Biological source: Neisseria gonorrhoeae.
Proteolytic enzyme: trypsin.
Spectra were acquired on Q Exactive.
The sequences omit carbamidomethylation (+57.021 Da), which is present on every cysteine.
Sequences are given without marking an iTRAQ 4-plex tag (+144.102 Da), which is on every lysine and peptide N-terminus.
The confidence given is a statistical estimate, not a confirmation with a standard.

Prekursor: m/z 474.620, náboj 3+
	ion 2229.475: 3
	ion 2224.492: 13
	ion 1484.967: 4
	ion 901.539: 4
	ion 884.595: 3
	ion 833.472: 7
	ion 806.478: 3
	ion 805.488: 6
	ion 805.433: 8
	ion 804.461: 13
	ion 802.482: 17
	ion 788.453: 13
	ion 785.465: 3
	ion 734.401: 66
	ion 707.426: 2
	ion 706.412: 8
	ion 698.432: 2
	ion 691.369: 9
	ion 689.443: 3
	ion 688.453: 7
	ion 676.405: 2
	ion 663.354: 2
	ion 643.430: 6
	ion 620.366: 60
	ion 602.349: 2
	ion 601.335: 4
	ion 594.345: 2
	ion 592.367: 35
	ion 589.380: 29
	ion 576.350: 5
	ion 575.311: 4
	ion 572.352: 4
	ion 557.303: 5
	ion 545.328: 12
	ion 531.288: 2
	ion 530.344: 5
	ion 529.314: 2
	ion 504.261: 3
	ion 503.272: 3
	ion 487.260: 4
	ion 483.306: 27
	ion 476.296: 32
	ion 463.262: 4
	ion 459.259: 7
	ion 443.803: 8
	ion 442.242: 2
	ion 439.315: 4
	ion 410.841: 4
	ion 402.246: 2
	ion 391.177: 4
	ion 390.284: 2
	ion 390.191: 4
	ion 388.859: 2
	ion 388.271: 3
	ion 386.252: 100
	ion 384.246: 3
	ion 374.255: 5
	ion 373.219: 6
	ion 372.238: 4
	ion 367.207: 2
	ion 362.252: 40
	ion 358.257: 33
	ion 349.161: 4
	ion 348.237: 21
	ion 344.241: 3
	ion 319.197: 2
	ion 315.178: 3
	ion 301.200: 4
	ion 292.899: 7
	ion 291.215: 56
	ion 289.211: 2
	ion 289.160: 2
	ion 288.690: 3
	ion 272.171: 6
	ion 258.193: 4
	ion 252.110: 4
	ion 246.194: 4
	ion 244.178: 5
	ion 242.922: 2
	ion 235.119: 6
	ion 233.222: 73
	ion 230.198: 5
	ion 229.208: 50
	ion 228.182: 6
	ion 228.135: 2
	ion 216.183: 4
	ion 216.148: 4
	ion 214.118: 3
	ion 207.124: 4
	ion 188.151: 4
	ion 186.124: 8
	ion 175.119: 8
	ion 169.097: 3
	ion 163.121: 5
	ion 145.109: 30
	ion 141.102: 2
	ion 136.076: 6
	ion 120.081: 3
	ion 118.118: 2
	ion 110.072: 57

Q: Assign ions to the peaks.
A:
immonium H 110.072
whole tag 145.109
int(NV-28) 186.124
a1 188.151
int(PH-28) 207.124
int(NV) 214.118
b1 216.148
int(LN) 228.135
int(PH) 235.119
int(HN) 252.110
y1 291.215
y2-18 344.241
int(PHN) 349.161
a3 358.257
y2 362.252
b3 386.252
y3 476.296
b4 483.306
y4-17 572.352
y4 589.380
a5 592.367
b5-18 602.349
b5 620.366
y5 688.453
a6 706.412
b6 734.401
y6-17 785.465
y6 802.482
b7 833.472

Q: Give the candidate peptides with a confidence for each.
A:
1. AGLPHNVLNAK (99%)

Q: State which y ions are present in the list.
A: y1, y2, y3, y4, y5 and y6.

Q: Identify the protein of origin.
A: Protein translocase subunit SecA (secA, Q5F807), residues 467 to 477.

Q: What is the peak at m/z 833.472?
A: Ion b7 is the peak at m/z 833.472: the first 7 residues (AGLPHNV), charge 1+.